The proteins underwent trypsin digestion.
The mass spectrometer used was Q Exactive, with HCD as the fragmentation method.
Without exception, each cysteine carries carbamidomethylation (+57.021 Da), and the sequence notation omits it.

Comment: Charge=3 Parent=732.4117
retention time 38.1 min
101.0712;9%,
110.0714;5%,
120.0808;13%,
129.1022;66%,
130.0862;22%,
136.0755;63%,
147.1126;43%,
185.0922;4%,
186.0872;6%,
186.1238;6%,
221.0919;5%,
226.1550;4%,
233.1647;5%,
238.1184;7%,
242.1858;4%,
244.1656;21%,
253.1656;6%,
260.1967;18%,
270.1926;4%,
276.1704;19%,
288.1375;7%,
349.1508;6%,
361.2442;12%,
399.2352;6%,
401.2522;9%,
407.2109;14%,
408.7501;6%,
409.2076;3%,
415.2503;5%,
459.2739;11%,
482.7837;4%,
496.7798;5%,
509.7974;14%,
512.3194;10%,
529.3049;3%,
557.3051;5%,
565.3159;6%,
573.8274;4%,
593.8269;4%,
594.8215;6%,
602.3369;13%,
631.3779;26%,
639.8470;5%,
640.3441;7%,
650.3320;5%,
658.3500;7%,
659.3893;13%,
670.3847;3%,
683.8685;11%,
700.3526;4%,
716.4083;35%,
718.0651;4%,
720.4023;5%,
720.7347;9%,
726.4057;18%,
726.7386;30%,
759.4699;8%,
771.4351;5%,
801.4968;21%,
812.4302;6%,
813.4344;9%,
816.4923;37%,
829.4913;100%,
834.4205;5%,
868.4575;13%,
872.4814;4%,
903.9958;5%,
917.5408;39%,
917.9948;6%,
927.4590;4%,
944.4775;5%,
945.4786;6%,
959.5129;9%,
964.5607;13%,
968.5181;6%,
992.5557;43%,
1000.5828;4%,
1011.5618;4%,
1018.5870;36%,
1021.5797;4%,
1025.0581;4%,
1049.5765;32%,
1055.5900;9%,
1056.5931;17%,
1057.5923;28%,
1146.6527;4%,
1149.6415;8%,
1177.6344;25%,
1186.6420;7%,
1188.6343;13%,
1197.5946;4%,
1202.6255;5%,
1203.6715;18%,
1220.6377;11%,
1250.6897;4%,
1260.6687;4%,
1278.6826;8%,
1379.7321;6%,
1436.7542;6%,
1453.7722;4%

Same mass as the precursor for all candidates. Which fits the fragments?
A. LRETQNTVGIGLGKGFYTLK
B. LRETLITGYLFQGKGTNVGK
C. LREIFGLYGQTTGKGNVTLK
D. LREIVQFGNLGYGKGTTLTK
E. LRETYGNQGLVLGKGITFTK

Option: C; peptide: LREIFGLYGQTTGKGNVTLK. How many b and y ions does each candidate match? 8 for A, 4 for B, 35 for C, 8 for D and 5 for E.

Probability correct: 0.99
Interpreted peaks:
- b(7), 829.49
- y(1)-H2O, 129.10
- Y immonium, 136.08
- b(8), 992.56
- y(1), 147.11
- y(9), 917.54
- y(8), 816.49
- y(10), 1018.59
- b(6), 716.41
- b(9), 1049.58
- p-NH3³⁺, 726.74
- y(6), 631.38
- b(10), 1177.63
- y(1)-NH3, 130.09
- a(7), 801.50
- p-H2O³⁺, 726.41
- y(2), 260.20
- y(12), 1203.67
- y(10)²⁺, 509.80
- F immonium, 120.08
- b(5), 659.39
- a(8), 964.56
- b(16)²⁺, 868.46
- y(12)²⁺, 602.34
- y(3), 361.24
- y(9)²⁺, 459.27
- y(13)²⁺, 683.87
- b(4), 512.32
- Q immonium, 101.07
- b(18)-H2O²⁺, 959.51
- b(11), 1278.68
- y(7), 759.47
- a(10), 1149.64
- b(11)²⁺ M+1, 640.34
- y(12)-NH3, 1186.64
- y(8)²⁺, 408.75
- b(2)-NH3, 253.17
- b(12), 1379.73
- int. GK, 186.12
- b(13), 1436.75
- b(17)²⁺, 917.99
- int. GQ, 186.09
- b(3), 399.24
- int. YGQ, 349.15
- y(11)-NH3²⁺, 565.32
- b(18)²⁺, 968.52
- b(11)²⁺, 639.85
- b(8)²⁺, 496.78
- b(7)²⁺, 415.25
- int. YG, 221.09
- b(2), 270.19
- b(19)²⁺, 1025.06
- y(12)-NH3²⁺, 593.83
- y(10)-H2O, 1000.58
- a(11), 1250.69
- y(11)²⁺, 573.83
- a(9), 1021.58
- b(11)-H2O, 1260.67
- y(2)-H2O, 242.19
- y(11), 1146.65